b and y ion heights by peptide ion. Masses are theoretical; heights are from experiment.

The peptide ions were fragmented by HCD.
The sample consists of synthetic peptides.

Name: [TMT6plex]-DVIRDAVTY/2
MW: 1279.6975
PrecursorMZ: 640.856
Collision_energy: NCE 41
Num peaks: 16
182.081 45 y(1)+
283.129 28 y(2)+
345.197 66 b(1)+
357.229 17 b(4)++
414.742 100 b(5)++
444.266 79 b(2)+
450.261 30 b(6)++
499.795 17 b(7)++
550.319 13 b(8)++
557.350 77 b(3)+
713.451 6 b(4)+
724.362 11 y(6)+
828.478 13 b(5)+
837.446 11 y(7)+
899.515 13 b(6)+
936.515 79 y(8)+

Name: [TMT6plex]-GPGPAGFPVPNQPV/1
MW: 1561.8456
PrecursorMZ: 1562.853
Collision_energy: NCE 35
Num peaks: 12
118.086 2 y(1)+
215.139 6 y(2)+
287.192 22 b(1)+
384.244 4 b(2)+
441.266 31 b(3)+
554.293 11 y(5)+
609.356 27 b(5)+
666.377 59 b(6)+
813.446 100 b(7)+
910.498 17 b(8)+
1009.567 34 b(9)+
1220.662 4 b(11)+

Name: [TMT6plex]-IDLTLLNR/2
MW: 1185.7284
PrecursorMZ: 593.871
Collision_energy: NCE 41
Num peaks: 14
175.119 89 y(1)+
289.162 12 y(2)+
343.254 25 b(1)+
365.235 2 y(6)++
402.246 10 y(3)+
458.281 90 b(2)+
515.330 10 y(4)+
571.365 39 b(3)+
616.378 14 y(5)+
672.413 100 b(4)+
729.462 91 y(6)+
785.497 56 b(5)+
844.489 36 y(7)+
898.581 16 b(6)+

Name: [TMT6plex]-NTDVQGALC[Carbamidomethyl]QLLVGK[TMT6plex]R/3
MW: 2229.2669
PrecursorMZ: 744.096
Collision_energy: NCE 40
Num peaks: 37
175.119 30 y(1)+
295.203 3 y(3)++
344.213 25 b(1)+
344.737 5 y(4)++
401.279 5 y(5)++
445.261 11 b(2)+
457.821 5 y(6)++
521.850 4 y(7)++
532.377 6 y(2)+
560.288 100 b(3)+
589.398 21 y(3)+
601.866 8 y(8)++
658.408 6 y(9)++
659.356 35 b(4)+
688.467 18 y(4)+
693.926 4 y(10)++
722.437 11 y(11)++
786.466 8 y(12)++
787.415 24 b(5)+
801.551 21 y(5)+
836.000 14 y(13)++
844.436 32 b(6)+
893.514 4 y(14)++
914.635 14 y(6)+
915.473 48 b(7)+
944.038 4 y(15)++
1028.557 31 b(8)+
1042.693 10 y(7)+
1188.588 6 b(9)+
1202.724 17 y(8)+
1315.808 8 y(9)+
1386.845 4 y(10)+
1429.731 2 b(11)+
1443.867 14 y(11)+
1542.815 1 b(12)+
1571.925 6 y(12)+
1670.994 1 y(13)+

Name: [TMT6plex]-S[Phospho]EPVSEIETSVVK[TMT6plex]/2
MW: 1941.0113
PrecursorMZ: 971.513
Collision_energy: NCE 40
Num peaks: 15
376.276 100 y(1)+
397.169 27 b(1)+
475.344 49 y(2)+
526.211 8 b(2)+
574.413 16 y(3)+
661.445 20 y(4)+
722.332 5 b(4)+
762.492 21 y(5)+
891.535 17 y(6)+
938.407 3 b(6)+
1004.619 9 y(7)+
1051.491 2 b(7)+
1133.661 4 y(8)+
1220.694 6 y(9)+
1416.815 7 y(11)+

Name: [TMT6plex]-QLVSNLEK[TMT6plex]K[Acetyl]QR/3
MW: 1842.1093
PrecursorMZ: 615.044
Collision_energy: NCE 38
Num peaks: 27
175.119 86 y(1)+
303.178 16 y(2)+
358.229 100 b(1)+
415.774 59 y(4)++
471.313 83 b(2)+
473.283 16 y(3)+
480.295 8 y(5)++
536.837 12 y(6)++
570.381 57 b(3)+
593.859 12 y(7)++
637.375 29 y(8)++
657.413 35 b(4)+
685.924 40 b(8)++
686.909 35 y(9)++
743.451 86 y(10)++
770.977 22 b(9)++
771.456 71 b(5)+
830.541 12 y(4)+
835.006 58 b(10)++
884.540 16 b(6)+
959.584 9 y(5)+
1013.583 23 b(7)+
1072.668 7 y(6)+
1186.711 8 y(7)+
1273.743 20 y(8)+
1372.811 5 y(9)+
1485.895 7 y(10)+

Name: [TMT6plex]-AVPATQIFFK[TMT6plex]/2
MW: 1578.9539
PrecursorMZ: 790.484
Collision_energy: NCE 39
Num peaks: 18
301.207 100 b(1)+
376.276 24 y(1)+
400.276 91 b(2)+
523.344 23 y(2)+
568.366 7 b(4)+
590.850 2 y(8)++
669.413 6 b(5)+
670.413 30 y(3)+
783.497 12 y(4)+
797.472 10 b(6)+
910.556 8 b(7)+
911.555 7 y(5)+
1012.603 6 y(6)+
1057.624 4 b(8)+
1083.640 3 y(7)+
1180.693 36 y(8)+
1204.693 2 b(9)+
1279.761 3 y(9)+

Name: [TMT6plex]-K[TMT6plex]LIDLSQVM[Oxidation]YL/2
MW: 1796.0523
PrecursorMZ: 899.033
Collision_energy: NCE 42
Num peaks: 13
295.165 16 y(2)+
442.201 5 y(3)+
521.357 56 b(5)++
564.873 86 b(6)++
587.428 49 b(1)+
628.903 100 b(7)++
678.437 14 b(8)++
700.512 26 b(2)+
813.596 14 b(3)+
928.623 63 b(4)+
1041.707 12 b(5)+
1128.739 19 b(6)+
1256.798 9 b(7)+